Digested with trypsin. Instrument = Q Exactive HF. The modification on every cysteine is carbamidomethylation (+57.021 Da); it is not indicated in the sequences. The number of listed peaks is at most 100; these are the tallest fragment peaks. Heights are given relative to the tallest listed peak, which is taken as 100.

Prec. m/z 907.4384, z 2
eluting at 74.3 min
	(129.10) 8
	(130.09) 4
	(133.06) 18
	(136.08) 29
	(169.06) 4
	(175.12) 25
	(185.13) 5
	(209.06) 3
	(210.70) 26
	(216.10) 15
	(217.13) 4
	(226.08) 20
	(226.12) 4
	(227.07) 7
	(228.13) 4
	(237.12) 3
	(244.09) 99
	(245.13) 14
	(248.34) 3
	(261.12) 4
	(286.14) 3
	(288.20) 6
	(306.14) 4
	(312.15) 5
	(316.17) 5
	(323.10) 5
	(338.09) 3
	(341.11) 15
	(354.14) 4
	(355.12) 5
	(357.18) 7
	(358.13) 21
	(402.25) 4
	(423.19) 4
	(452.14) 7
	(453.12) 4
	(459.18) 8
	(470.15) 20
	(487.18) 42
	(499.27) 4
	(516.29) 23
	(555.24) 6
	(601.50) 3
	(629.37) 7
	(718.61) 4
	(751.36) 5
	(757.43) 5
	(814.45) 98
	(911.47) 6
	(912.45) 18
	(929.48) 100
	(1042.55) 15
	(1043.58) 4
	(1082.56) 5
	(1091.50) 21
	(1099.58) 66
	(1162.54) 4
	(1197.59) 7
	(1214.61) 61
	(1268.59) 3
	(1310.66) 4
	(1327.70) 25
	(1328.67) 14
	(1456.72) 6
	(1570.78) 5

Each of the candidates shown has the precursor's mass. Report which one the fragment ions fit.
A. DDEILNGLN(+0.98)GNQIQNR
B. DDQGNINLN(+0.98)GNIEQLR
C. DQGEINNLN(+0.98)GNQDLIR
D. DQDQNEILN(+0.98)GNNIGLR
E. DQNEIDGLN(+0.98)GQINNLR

Which one? E, DQNEIDGLN(+0.98)GQINNLR. In terms of matched b and y ions, the counts are 1 for A, 2 for B, 5 for C, 6 for D and 17 for E.

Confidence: 0.99
Matched peaks: 175.12 y1, 216.10 a2, 226.08 b2-H2O, 227.07 b2-NH3, 228.13 int. IN, 244.09 b2, 286.14 int. IDG, 288.20 y2, 341.11 b3-NH3, 357.18 int. NEI, 358.13 b3, 402.25 y3, 459.18 a4, 470.15 b4-NH3, 487.18 b4, 499.27 y4-NH3, 516.29 y4, 629.37 y5, 757.43 y6, 814.45 y7, 912.45 y8-NH3, 929.48 y8, 1042.55 y9, 1082.56 y10-NH3, 1099.58 y10, 1197.59 y11-NH3, 1214.61 y11, 1310.66 y12-NH3, 1327.70 y12, 1456.72 y13, 1570.78 y14